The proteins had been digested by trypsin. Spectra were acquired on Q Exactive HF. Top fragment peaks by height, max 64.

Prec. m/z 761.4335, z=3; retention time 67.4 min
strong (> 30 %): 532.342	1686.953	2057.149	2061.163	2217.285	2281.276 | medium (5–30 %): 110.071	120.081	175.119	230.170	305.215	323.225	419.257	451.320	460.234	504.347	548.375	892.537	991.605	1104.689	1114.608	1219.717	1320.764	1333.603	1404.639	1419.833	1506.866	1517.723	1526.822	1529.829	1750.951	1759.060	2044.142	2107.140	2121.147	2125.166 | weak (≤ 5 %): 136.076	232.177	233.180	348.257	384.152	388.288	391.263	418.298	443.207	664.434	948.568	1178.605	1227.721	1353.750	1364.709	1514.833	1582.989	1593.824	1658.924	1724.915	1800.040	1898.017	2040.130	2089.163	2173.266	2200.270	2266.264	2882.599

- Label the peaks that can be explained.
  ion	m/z
y1 +R	175.119
y4 +PGM	460.234
y5 +K[TMTpro]	892.537
y6 +V	991.605
y7 +I	1104.689
y8 +D	1219.717
y9 +T	1320.764
y10 +V	1419.833
y11 +S	1506.866
y13 +PM[Oxidation]	1750.951
b1 +[TMTpro]-N	419.257
b2 +I	532.342
b8	1178.605
y4-17	443.207
y13-64	1686.953
y14-64	1800.040
b8-64	1114.608
b11-64	1759.060
a1	391.263
a2	504.347
intact tag	305.215

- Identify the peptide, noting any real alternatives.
  [TMTpro]-NIPM[Oxidation]SVTDIVK[TMTpro]PGMR (confidence 99%)